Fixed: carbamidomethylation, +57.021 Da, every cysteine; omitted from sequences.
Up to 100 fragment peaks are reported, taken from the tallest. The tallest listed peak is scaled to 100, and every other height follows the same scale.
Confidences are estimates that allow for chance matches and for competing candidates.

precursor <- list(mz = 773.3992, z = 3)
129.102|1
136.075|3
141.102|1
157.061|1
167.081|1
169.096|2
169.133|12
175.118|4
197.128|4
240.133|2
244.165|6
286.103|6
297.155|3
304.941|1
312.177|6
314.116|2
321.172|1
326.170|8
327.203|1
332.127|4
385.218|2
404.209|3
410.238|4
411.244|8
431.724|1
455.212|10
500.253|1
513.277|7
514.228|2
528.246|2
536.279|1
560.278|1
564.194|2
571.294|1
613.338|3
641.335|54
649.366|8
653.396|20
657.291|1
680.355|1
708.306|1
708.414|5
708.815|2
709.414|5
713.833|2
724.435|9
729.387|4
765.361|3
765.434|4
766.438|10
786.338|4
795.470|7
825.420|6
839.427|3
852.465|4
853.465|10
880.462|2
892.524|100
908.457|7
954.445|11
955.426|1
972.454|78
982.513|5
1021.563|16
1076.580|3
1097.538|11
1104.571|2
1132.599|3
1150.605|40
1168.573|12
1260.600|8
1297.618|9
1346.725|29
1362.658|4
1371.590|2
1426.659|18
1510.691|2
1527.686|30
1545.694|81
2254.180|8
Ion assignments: y2 +PK 244.165, y6 653.396, y6^2 327.203, y7 +A 724.435, y8 +A 795.470, y9 +P 892.524, y10 +E 1021.563, y11 +E 1150.605, y13 +PV 1346.725, y16^2 +PSM(ox) 839.427, b3 +REV 385.218, b4 +Q 513.277, b5 +Q 641.335, b5^2 321.172, b7 +PS 825.420, b8 +M(ox) 972.454, b10 +PV 1168.573, b11 +E 1297.618, b12 +E 1426.659, b12^2 713.833, y1-H2O 129.102, y11-H2O 1132.599, b7-H2O^2 404.209, b8-CH4SO 908.457, b8-H2O 954.445, b8-NH3 955.426, b10-CH4SO 1104.571, b12-CH4SO 1362.658, a5 613.338, int(PA-CO) 141.102, int(PA) 169.096, int(PV-CO) 169.133, int(PV) 197.128, int(PAA) 240.133, int(PAQ) 297.155, int(PSM(ox)-H2O) 314.116, int(PVE) 326.170, int(PSM(ox)) 332.127, int(PAQL) 410.238, int(PVEE) 455.212, int(PSM(ox)PV) 528.246, int(PAAPAQ) 536.279, int(PSM(ox)PVE) 657.291
Likeliest peptide: REVQQPSM(ox)PVEEPAAPAQLPK (secure)
Mods: oxidation on M8; Molecular formula: C100H164N28O33S; Calculated monoisotopic mass: 2317.1736 Da; Precursor mass error: +0.9 ppm; Share of listed intensity explained: 67%; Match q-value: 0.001; Species: Mus musculus; Precursor neutral mass: 2317.176 Da

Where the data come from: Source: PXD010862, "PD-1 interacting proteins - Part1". The sample under study is from Mus musculus. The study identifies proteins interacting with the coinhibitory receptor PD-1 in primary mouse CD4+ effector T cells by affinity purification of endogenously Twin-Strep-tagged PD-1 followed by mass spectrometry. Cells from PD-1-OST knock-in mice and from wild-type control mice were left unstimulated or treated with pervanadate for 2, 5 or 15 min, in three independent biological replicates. Digestion was done with trypsin. The mass spectrometer used for acquisition was Orbitrap Fusion Lumos. Fragment m/z values are singly charged equivalents where a charge could be assigned, and as recorded otherwise.